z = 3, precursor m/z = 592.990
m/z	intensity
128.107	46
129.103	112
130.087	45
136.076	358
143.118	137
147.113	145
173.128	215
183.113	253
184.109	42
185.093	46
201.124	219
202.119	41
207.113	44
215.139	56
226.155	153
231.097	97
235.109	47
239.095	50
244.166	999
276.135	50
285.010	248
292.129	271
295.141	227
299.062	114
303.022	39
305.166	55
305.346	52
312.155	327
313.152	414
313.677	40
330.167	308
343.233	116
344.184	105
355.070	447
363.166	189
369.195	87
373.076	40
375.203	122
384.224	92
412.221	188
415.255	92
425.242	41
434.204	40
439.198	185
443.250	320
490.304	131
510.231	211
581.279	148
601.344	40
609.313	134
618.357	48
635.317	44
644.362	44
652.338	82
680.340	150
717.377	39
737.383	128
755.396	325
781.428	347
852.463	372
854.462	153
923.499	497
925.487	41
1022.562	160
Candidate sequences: {"VTELPSQVAAYQFVPK": "99%"}
Modifications: none
Calculated mass: 1775.9458 Da
Bonds covered: 12 of 15
Protein match: NmrA-like domain-containing protein (BJF96_g10301, A0AA44W7I1)
Measured neutral mass: 1775.948 Da
Order not fixed by the main ion series: V1-T2, P5-Q7
Interpreted peaks:
y2 244.17
y8 923.50
int. PSQ 313.15
y7 852.46
imm Y 136.08
y6 781.43
b3-H2O 312.16
b7 755.40
b4 443.25
b3 330.17
int. YQ 292.13
b2-H2O 183.11
int. PSQ-H2O 295.14
b2 201.12
a2 173.13
int. AYQ 363.17
int. PSQV 412.22
int. YQF 439.20
y9 1022.56
b8 854.46
y2-H2O 226.16
y1 147.11
y4 490.30
b7-H2O 737.38
int. QFV 375.20
y3 343.23
y1-H2O 129.10
int. TEL 344.18
int. TE 231.10
a4 415.26
int. QF 276.14
y5 618.36
int. AY 235.11
int. PS 185.09
y1-NH3 130.09
int. AY-CO 207.11
b4-H2O 425.24
y5-NH3 601.34
int. AAYQ 434.20

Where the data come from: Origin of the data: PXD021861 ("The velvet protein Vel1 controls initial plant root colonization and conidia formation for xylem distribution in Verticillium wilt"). Sample organism: Verticillium dahliae JR2. Conditions of this sample: strain: JR2; material: vegetative mycelium; medium: potato dextrose medium; time: 72 h growth; extract: GFP-Trap affinity pull-down eluate. Proteins were digested with trypsin. Instrument and fragmentation method: Q Exactive HF, HCD.